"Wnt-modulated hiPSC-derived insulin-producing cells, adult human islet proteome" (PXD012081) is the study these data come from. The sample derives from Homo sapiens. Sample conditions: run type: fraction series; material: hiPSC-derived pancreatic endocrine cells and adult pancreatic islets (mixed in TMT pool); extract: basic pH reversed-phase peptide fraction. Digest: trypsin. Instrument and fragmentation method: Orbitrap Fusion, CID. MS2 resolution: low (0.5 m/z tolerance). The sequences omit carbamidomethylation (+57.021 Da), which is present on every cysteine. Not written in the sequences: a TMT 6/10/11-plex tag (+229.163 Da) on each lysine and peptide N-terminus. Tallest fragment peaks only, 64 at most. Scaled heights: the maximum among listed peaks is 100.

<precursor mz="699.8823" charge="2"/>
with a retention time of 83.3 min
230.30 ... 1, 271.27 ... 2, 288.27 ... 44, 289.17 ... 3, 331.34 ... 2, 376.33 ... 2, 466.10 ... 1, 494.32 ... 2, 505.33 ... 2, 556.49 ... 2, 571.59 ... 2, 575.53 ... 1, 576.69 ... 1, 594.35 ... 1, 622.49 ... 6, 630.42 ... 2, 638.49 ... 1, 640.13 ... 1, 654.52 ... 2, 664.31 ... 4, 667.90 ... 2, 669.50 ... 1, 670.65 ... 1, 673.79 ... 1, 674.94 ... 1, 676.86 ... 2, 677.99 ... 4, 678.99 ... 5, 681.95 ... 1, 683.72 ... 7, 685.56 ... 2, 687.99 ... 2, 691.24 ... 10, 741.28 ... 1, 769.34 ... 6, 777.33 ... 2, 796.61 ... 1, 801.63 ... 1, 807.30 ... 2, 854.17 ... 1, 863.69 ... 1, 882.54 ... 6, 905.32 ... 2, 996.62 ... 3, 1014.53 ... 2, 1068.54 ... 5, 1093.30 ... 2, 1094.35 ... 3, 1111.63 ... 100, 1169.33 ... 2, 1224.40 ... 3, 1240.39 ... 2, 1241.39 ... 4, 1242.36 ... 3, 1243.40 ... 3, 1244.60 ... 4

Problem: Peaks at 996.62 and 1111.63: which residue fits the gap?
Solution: With a residue mass of 115.03, aspartate (D) matches the gap of 115.01.

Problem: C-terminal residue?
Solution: R = arginine.

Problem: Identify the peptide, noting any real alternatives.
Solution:
* TYQFLNDIR, probability 0.99

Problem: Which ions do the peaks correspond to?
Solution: 271.27 is y2-NH3, 288.27 is y2, 494.32 is b2, 622.49 is b3, 691.24 is parent-H2O²⁺, 769.34 is b4, 777.33 is y6, 882.54 is b5, 996.62 is b6, 1068.54 is y8, 1111.63 is b7

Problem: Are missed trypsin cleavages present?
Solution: It has none.

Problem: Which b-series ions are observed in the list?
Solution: b2, b3, b4, b5, b6 and b7.

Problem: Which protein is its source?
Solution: Ribosomal RNA processing protein 36 homolog (RRP36, Q96EU6), residues 137 to 145.

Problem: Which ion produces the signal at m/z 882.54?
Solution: The m/z 882.54 peak is b5, meaning the first 5 residues (TYQFL), charge 1+.